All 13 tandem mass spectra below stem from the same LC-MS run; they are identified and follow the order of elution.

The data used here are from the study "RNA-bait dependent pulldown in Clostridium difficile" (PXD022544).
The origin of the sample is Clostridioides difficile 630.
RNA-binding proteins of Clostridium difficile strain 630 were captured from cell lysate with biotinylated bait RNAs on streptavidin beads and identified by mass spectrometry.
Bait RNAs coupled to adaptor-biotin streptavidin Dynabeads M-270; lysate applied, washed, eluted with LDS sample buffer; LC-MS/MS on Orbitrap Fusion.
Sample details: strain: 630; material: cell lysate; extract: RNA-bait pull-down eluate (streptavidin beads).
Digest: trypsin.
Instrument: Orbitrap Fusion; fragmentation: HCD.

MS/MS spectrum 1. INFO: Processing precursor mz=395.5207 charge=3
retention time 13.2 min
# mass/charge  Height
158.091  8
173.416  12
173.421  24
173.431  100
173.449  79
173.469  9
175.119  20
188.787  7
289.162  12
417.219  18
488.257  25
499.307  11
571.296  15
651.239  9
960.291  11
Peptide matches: {"GKNSYM[Oxidation]AQNR": "90%"}
Modifications: oxidation on M6
Fragment assignments: y4 488.257, y1 175.119, y3 417.219, y5-64 571.296, y2 289.162, y1-17 158.091

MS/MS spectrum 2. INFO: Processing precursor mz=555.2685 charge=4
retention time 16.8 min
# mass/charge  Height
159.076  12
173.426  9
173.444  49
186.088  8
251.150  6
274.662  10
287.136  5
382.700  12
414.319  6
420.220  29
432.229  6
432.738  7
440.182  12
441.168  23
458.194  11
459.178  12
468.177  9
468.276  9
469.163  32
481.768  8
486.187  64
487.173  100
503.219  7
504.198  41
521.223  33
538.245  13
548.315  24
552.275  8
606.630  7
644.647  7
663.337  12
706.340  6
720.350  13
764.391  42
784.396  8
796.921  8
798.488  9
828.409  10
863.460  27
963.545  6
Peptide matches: {"TGQNYSKSDM[Oxidation]QVVTDKGSTR": "99%"}
Modifications: oxidation on M10
Fragment assignments: y7 764.391, y4 420.220, y8 863.460, y5 548.315, y13^2 720.350, y7^2 382.700, b2 159.076, y6 663.337, y5^2 274.662, y14^2 784.396, y15^3 552.275, y9^2 481.768, y16^3 606.630, y17^3 644.647, y19^3 706.340, y8^2 432.229, b3 287.136

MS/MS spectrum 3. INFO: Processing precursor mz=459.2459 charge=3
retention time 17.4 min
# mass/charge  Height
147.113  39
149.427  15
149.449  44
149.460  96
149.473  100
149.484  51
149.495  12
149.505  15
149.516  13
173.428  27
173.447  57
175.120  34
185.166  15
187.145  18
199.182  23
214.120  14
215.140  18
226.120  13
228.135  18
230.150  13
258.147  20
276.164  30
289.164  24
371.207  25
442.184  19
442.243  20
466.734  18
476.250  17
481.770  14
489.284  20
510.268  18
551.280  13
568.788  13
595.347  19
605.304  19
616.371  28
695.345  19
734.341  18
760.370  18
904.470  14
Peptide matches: {"ITKEAVEYAHSK": "99%"}
Modifications: none
Fragment assignments: y1 147.113, y3 371.207, y4 442.243, y5 605.304, b2 215.140, y6 734.341, a2 187.145, y8 904.470

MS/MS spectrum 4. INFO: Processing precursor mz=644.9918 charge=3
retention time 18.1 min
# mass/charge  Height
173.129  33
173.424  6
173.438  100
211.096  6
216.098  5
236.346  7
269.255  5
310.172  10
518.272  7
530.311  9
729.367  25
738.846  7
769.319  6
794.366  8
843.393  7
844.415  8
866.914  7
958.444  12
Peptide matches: {"SLKQFENKDNPNAHYK": "90%"}
Modifications: none
Fragment assignments: a2 173.129, y6 729.367, y8 958.444, y2 310.172, y13-17^2 794.366, y14^2 866.914, y4 518.272, y12^2 738.846

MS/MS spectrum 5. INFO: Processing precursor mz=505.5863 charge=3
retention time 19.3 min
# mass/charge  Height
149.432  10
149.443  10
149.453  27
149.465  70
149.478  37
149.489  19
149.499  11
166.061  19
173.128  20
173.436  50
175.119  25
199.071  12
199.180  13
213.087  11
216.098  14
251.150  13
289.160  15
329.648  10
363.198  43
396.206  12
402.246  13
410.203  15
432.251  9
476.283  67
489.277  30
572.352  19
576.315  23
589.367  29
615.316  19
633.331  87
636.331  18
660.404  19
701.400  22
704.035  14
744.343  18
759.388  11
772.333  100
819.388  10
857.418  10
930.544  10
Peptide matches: {"NEPDETKEAVINR": "90%"}
Modifications: none
Fragment assignments: y1 175.119, y6 701.400, y5 572.352, y11^2 636.331, y2 289.160, a2 216.098, y3 402.246, y8 930.544

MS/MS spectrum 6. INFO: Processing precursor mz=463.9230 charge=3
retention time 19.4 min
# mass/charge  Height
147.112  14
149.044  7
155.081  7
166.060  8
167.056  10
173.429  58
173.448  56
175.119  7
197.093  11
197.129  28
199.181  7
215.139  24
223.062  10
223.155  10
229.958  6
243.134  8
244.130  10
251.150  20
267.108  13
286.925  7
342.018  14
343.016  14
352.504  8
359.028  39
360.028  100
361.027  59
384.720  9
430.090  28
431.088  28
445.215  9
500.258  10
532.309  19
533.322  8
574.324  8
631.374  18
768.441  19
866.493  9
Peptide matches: {"ELIEHHVSGQLK": "90%"}
Modifications: none
Fragment assignments: a2 215.139, y7 768.441, y5 532.309, y6 631.374, y1 147.112, y7^2 384.720, b2 243.134, y10^2 574.324

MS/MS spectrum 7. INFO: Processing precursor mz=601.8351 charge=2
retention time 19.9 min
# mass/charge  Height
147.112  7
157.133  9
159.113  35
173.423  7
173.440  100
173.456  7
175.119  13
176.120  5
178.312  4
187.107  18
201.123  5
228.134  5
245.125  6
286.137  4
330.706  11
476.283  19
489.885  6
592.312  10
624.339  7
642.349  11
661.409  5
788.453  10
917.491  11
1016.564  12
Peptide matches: {"SVVEGDKIVEK": "90%"}
Modifications: none
Fragment assignments: a2 159.113, b2 187.107, y9 1016.564, y8 917.491, y7 788.453, y1 147.112, internal-VEG 286.137

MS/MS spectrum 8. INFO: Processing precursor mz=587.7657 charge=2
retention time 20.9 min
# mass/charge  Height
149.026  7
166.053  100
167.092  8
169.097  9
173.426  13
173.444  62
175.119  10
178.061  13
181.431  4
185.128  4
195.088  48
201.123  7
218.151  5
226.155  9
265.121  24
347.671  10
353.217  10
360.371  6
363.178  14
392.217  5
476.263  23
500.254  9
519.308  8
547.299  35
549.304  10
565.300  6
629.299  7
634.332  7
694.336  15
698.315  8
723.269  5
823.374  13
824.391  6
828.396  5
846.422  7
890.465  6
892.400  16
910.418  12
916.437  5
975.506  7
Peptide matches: {"GHPALAM[Oxidation]ESVM[Oxidation]": "99%"}
Modifications: oxidation on M7 and oxidation on M11
Fragment assignments: y1 166.053, b2 195.088, b6 547.299, y2 265.121, b5 476.263, b9-18 892.400, b7 694.336, b4 363.178, b8 823.374, b9 910.418, internal-PALA 353.217, b7^2 347.671, internal-PALAM[Oxidation] 500.254, internal-PA 169.097, a2 167.092, a6 519.308, y2-64 201.123, internal-PALAM[Oxidation]E 629.299, internal-AL 185.128

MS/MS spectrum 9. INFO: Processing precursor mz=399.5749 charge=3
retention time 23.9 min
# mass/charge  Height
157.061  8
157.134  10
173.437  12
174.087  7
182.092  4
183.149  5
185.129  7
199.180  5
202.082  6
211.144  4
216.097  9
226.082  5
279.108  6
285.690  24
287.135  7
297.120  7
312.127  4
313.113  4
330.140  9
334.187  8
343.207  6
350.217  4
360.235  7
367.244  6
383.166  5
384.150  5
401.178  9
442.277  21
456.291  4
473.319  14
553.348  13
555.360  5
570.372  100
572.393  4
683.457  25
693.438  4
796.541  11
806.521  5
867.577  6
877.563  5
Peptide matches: {"NSQAILPLRGK": "99%"}
Modifications: none
Fragment assignments: y5 570.372, y6 683.457, y5^2 285.690, y4 473.319, y5-17 553.348, y7 796.541, internal-AI-28 157.134, b4 401.178, internal-SQ 216.097, b3 330.140, internal-SQA 287.135, internal-AI 185.129, a2 174.087, y3 360.235, b2 202.082, y8 867.577, internal-PLR 367.244, y3-17 343.207, b4-18 383.166, internal-LP-28 183.149, b4-17 384.150, b3-18 312.127, y4-17 456.291, b3-17 313.113, internal-LP 211.144

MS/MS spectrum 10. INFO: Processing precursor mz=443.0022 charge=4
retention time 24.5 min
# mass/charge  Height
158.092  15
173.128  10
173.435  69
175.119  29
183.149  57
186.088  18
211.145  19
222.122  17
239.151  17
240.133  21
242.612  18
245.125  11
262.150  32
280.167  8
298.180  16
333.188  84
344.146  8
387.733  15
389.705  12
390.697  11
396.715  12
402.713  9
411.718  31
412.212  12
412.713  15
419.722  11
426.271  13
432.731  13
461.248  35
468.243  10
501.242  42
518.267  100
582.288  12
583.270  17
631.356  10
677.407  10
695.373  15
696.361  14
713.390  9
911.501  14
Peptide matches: {"QKLDDIKPISIGQASR": "90%"}
Modifications: none
Fragment assignments: y5 518.267, y3 333.188, internal-PI-28 183.149, y5-17 501.242, y4 461.248, y2 262.150, y1 175.119, b2-17 240.133, internal-PI 211.145, internal-GQ 186.088, y4-18^2 222.122, b2-18 239.151, b5-17 583.270, b6-18 695.373, y1-17 158.092, y9-17 911.501, b6-17 696.361, internal-KPIS 426.271, b5-18 582.288, y2-17 245.125, b4-17 468.243, y6 631.356, b6 713.390, internal-LDD 344.146

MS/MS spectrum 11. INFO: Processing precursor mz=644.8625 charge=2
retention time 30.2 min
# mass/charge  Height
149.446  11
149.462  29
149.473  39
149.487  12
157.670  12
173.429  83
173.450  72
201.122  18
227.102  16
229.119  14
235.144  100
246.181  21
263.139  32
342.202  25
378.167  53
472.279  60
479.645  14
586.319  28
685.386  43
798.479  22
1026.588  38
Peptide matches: {"YVDLIVNPEVK": "99%"}
Modifications: none
Fragment assignments: a2 235.144, y4 472.279, b3 378.167, y6 685.386, y9 1026.588, b2 263.139, y5 586.319, internal-DLI 342.202, y7 798.479, y2 246.181, internal-DL-28 201.122, internal-PE 227.102, internal-DL 229.119

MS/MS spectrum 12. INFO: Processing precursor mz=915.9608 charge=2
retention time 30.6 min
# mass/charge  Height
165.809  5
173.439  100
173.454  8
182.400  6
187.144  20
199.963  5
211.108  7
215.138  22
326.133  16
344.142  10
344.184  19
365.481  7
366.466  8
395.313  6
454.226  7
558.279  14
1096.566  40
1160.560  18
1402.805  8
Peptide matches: {"TIEVDIPAGIDDGQM[Oxidation]IK": "90%"}
Modifications: oxidation on M15
Fragment assignments: y11-64 1096.566, b2 215.138, a2 187.144, b3 344.184, y11 1160.560, b5 558.279, internal-PAGID 454.226

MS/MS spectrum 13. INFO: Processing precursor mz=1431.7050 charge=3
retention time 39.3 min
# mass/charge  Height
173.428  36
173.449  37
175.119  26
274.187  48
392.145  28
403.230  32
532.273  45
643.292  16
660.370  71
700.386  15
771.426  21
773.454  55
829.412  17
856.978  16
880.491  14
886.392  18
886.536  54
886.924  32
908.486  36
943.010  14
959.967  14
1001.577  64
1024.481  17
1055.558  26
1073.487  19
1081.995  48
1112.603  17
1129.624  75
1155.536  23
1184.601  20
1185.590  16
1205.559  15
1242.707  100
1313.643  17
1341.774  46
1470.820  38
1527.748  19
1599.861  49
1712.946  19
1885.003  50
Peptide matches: {"VKEETLAHFEETLEDFEDFVGDIEEVLQDIIKEEVR": "98%"}
Modifications: none
Fragment assignments: y10 1242.707, y9 1129.624, y5 660.370, y8 1001.577, y6 773.454, y7 886.536, y16 1885.003, y13 1599.861, b18^2 1081.995, y2 274.187, y11 1341.774, y4 532.273, y12 1470.820, b8 908.486, y3 403.230, internal-EDF 392.145, b9 1055.558, y1 175.119, b19^2 1155.536, b7 771.426, b10 1184.601, b18-17^2 1073.487, y14 1712.946, y9-17 1112.603, b11 1313.643, b17^2 1024.481, y14^2 856.978, b6 700.386, b16^2 959.967, a8 880.491, y16^2 943.010